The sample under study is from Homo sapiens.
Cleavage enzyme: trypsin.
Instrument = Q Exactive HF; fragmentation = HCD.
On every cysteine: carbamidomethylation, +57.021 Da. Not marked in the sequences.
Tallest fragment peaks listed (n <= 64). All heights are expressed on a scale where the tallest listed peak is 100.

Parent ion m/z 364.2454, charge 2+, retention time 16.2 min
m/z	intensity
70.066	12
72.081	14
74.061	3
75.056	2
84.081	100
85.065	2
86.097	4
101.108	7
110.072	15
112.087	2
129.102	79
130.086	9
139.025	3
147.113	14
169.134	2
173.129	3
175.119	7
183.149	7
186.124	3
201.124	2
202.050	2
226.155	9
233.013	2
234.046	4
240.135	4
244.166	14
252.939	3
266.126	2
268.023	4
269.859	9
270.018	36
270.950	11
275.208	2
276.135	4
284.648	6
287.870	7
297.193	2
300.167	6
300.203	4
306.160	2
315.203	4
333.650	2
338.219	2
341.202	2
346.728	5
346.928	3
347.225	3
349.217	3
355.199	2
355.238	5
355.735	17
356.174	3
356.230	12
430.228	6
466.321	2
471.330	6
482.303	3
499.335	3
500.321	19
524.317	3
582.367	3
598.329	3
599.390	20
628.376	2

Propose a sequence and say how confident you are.
KVGKAPK
Reliability: 0.99

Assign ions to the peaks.
70.07 = imm(P), 72.08 = imm(V), 84.08 = imm(K-NH3), 101.11 = a1, 129.10 = y1-H2O, 130.09 = y1-NH3, 147.11 = y1, 226.16 = y2-H2O, 244.17 = y2, 297.19 = y3-H2O, 315.20 = y3, 355.24 = precursor-H2O++, 355.74 = precursor-NH3++, 356.23 = internal-VGKA, 500.32 = y5, 582.37 = y6-NH3, 599.39 = y6

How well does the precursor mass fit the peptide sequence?
With a calculated m/z of 364.2449, the error comes to +1.4 ppm.

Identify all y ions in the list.
y1, y2, y3, y5 and y6.

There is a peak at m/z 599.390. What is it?
The m/z 599.390 peak is y6, meaning the last 6 residues (VGKAPK), charge 1+.